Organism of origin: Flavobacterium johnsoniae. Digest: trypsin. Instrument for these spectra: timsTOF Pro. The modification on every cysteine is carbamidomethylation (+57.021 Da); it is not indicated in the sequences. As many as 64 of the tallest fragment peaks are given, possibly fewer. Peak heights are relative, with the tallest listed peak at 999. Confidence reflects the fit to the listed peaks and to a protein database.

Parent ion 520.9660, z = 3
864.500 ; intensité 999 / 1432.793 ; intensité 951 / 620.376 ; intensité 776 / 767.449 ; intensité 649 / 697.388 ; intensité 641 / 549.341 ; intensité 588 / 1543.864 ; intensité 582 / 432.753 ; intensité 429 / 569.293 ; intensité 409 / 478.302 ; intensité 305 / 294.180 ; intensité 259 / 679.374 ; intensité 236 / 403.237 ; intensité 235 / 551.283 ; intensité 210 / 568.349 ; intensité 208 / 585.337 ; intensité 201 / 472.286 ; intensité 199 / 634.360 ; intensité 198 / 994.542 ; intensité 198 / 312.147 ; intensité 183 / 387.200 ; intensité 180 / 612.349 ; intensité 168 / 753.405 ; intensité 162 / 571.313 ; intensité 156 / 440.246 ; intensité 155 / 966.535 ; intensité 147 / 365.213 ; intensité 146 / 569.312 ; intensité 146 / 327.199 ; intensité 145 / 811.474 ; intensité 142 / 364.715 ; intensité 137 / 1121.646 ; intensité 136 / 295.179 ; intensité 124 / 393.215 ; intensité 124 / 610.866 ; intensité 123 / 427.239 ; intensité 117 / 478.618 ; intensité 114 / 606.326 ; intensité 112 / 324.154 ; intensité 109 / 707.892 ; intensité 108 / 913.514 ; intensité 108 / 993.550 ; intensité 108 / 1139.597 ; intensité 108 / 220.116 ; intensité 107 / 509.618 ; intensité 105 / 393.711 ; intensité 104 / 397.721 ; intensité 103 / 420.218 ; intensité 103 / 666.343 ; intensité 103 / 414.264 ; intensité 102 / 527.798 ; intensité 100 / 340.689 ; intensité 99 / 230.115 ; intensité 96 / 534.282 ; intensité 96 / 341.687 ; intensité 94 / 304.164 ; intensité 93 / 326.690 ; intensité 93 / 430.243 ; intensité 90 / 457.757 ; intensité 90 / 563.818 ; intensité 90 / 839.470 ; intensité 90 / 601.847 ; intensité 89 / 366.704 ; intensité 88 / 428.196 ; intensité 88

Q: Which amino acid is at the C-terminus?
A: Lysine (K).

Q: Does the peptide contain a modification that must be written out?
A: No, none to report.

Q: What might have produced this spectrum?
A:
#1 KPDVKEPFAALAFK (near certain)

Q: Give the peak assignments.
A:
- 864.500: y8
- 1432.793: y13
- 620.376: y6
- 767.449: y7
- 697.388: b6
- 549.341: y5
- 432.753: y8 2+
- 569.293: int PDVKE
- 478.302: y4
- 294.180: y2
- 679.374: b6-H2O
- 403.237: int FAAL
- 568.349: b5
- 634.360: b12 2+
- 994.542: b9-H2O
- 440.246: b4
- 365.213: y3
- 1121.646: y10
- 610.866: y11 2+
- 324.154: b3-NH3
- 707.892: b13 2+
- 993.550: y9
- 397.721: b7 2+
- 666.343: int PDVKEP
- 340.689: b6-NH3 2+
- 601.847: y11-H2O 2+

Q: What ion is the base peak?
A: m/z 864.500 represents y8, namely the last 8 residues (PFAALAFK), charge 1+.

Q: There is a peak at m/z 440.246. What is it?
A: The peak at m/z 440.246 comes from b4, that is, the first 4 residues (KPDV), charge 1+.

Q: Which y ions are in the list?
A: y2, y3, y4, y5, y6, y7, y8, y9, y10, y11 and y13.